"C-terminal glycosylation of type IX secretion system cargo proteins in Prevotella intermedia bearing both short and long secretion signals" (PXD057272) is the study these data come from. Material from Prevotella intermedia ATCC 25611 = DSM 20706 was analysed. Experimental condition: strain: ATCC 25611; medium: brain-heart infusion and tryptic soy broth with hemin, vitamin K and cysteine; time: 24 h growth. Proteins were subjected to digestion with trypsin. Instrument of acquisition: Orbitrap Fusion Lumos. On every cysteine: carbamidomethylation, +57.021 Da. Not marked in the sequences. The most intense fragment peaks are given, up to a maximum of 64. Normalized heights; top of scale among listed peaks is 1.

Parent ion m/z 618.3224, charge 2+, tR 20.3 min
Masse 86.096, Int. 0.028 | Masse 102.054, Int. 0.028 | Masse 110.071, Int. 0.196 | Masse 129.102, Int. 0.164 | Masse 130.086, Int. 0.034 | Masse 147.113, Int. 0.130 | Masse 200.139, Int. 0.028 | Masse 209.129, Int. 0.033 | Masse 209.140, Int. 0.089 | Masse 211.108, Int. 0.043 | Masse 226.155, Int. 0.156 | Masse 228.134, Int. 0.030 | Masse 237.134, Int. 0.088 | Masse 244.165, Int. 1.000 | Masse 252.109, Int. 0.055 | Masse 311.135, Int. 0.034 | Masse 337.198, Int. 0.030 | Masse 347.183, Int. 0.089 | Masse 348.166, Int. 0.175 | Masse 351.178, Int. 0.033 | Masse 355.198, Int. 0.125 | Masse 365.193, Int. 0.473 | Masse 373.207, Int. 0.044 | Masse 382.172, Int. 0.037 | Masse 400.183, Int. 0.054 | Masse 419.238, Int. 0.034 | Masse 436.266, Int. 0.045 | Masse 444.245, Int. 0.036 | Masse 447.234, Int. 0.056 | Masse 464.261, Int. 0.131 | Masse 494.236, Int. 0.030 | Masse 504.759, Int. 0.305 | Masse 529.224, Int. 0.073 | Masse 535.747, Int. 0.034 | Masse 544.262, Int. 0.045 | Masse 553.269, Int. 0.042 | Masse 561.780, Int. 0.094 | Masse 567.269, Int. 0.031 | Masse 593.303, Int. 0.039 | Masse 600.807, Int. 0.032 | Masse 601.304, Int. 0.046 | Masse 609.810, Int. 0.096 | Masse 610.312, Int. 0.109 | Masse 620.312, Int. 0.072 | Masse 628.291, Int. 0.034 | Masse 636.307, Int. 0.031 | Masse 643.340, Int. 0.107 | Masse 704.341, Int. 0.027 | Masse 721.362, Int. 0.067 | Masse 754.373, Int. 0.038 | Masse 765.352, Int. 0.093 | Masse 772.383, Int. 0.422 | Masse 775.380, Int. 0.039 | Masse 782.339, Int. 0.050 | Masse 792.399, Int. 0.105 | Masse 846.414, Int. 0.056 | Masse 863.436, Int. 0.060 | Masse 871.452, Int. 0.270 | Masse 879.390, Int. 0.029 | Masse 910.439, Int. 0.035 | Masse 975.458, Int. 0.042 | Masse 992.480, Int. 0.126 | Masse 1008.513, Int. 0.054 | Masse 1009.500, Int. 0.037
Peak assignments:
- y1, 147.113
- y2, 244.165
- y3, 373.207
- y4, 444.245
- y7, 643.340
- y8, 772.383
- y9, 871.452
- y10, 1008.513
- y10++, 504.759
- y11++, 561.780
- b2, 228.134
- b3, 365.193
- b4, 464.261
- b5, 593.303
- b7, 721.362
- b8, 792.399
- b9, 863.436
- b10, 992.480
- y1-H2O, 129.102
- y1-NH3, 130.086
- y2-H2O, 226.155
- y3-H2O, 355.198
- y8-H2O, 754.373
- y11-NH3++, 553.269
- b2-NH3, 211.108
- b3-H2O, 347.183
- b3-NH3, 348.166
- b4-NH3, 447.234
- b7-NH3, 704.341
- b8-NH3, 775.380
- b9-NH3, 846.414
- b10-NH3, 975.458
- a2, 200.139
- a3, 337.198
- a4, 436.266
- parent-NH3++, 609.810
- int(HV-CO), 209.140
- int(HV), 237.134
- int(NH), 252.109
- int(NHV), 351.178
- Imm-L/I, 86.096
- Imm-E, 102.054
- Imm-H, 110.071
- parent-NH3++ 13C, 610.312
ID: LNHVEGAAAEPK
Confidence: very high
Alternative assignments: none
PTMs: none; Elemental formula: C53H86N16O18; Theoretical neutral mass: 1234.6306 Da; Error: -0.3 ppm; Explained intensity: 86%; Backbone bonds with an ion: 10 of 11; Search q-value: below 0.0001; Order taken from the database: G6-A7